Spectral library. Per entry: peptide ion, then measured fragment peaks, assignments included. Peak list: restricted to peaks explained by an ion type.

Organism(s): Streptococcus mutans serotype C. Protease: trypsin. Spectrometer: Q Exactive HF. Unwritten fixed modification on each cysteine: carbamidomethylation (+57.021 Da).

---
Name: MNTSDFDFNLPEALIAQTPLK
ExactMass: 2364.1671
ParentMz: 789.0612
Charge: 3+
peakList:
- mz: 185.128
  intensity: 17
  ann: "int(AL)"
- mz: 199.108
  intensity: 41
  ann: "int(TP)"
- mz: 227.102
  intensity: 78
  ann: "int(PE)"
- mz: 246.091
  intensity: 17
  ann: "b2+"
- mz: 260.196
  intensity: 13
  ann: "y2+"
- mz: 298.141
  intensity: 79
  ann: "int(PEA)"
- mz: 357.247
  intensity: 96
  ann: "y3+"
- mz: 411.222
  intensity: 22
  ann: "int(LPEA)"
- mz: 458.298
  intensity: 41
  ann: "y4+"
- mz: 657.394
  intensity: 95
  ann: "y6+"
- mz: 770.475
  intensity: 100
  ann: "y7+"
- mz: 811.289
  intensity: 44
  ann: "b7+"
- mz: 883.565
  intensity: 41
  ann: "y8+"
- mz: 954.594
  intensity: 52
  ann: "y9+"
- mz: 1083.643
  intensity: 19
  ann: "y10+"
- mz: 1168.459
  intensity: 16
  ann: "b10-NH3+"
- mz: 1180.687
  intensity: 99
  ann: "y11+"
- mz: 1185.485
  intensity: 16
  ann: "b10+"
Probability: 99%

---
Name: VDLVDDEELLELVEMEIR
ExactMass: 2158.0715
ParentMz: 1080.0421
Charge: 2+
peakList:
- mz: 175.119
  intensity: 29
  ann: "y1+"
- mz: 201.123
  intensity: 6
  ann: "int(DL-CO)"
- mz: 215.103
  intensity: 24
  ann: "b2+"
- mz: 229.119
  intensity: 7
  ann: "int(DL)"
- mz: 288.202
  intensity: 34
  ann: "y2+"
- mz: 328.186
  intensity: 82
  ann: "b3+"
- mz: 330.131
  intensity: 7
  ann: "int(VDD)"
- mz: 417.245
  intensity: 12
  ann: "y3+"
- mz: 427.253
  intensity: 7
  ann: "b4+"
- mz: 443.212
  intensity: 7
  ann: "int(DLVD)"
- mz: 489.149
  intensity: 8
  ann: "int(DDEE)"
- mz: 548.287
  intensity: 33
  ann: "y4+"
- mz: 677.325
  intensity: 54
  ann: "y5+"
- mz: 776.394
  intensity: 38
  ann: "y6+"
- mz: 889.472
  intensity: 56
  ann: "y7+"
- mz: 915.395
  intensity: 9
  ann: "b8+"
- mz: 1018.525
  intensity: 91
  ann: "y8+"
- mz: 1131.608
  intensity: 93
  ann: "y9+"
- mz: 1244.692
  intensity: 64
  ann: "y10+"
- mz: 1373.740
  intensity: 46
  ann: "y11+"
- mz: 1484.762
  intensity: 10
  ann: "y12-H2O+"
- mz: 1502.782
  intensity: 36
  ann: "y12+"
- mz: 1617.814
  intensity: 39
  ann: "y13+"
- mz: 1732.826
  intensity: 100
  ann: "y14+"
Probability: 99%

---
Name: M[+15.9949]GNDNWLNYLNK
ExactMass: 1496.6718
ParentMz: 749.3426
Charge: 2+
peakList:
- mz: 129.102
  intensity: 80
  ann: "y1-H2O+"
- mz: 130.087
  intensity: 18
  ann: "y1-NH3+"
- mz: 136.076
  intensity: 100
  ann: "imm(Y)"
- mz: 147.113
  intensity: 34
  ann: "y1+"
- mz: 177.069
  intensity: 9
  ann: "a2+"
- mz: 205.064
  intensity: 10
  ann: "b2+"
- mz: 261.156
  intensity: 46
  ann: "y2+"
- mz: 374.241
  intensity: 16
  ann: "y3+"
- mz: 537.305
  intensity: 14
  ann: "y4+"
- mz: 651.344
  intensity: 42
  ann: "y5+"
- mz: 764.427
  intensity: 16
  ann: "y6+"
- mz: 1064.550
  intensity: 12
  ann: "y8+"
Probability: 99%

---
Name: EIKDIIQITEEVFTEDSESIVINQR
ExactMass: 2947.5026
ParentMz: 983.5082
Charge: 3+
peakList:
- mz: 360.141
  intensity: 20
  ann: "int(TEE)"
- mz: 417.221
  intensity: 76
  ann: "y3+"
- mz: 530.306
  intensity: 61
  ann: "y4+"
- mz: 629.372
  intensity: 100
  ann: "y5+"
- mz: 712.428
  intensity: 19
  ann: "b6+"
- mz: 742.452
  intensity: 19
  ann: "y6+"
- mz: 829.485
  intensity: 52
  ann: "y7+"
- mz: 840.466
  intensity: 20
  ann: "b7+"
- mz: 958.524
  intensity: 19
  ann: "y8+"
- mz: 1045.556
  intensity: 33
  ann: "y9+"
- mz: 1160.588
  intensity: 53
  ann: "y10+"
- mz: 1289.634
  intensity: 26
  ann: "y11+"
- mz: 1390.684
  intensity: 67
  ann: "y12+"
Probability: 99%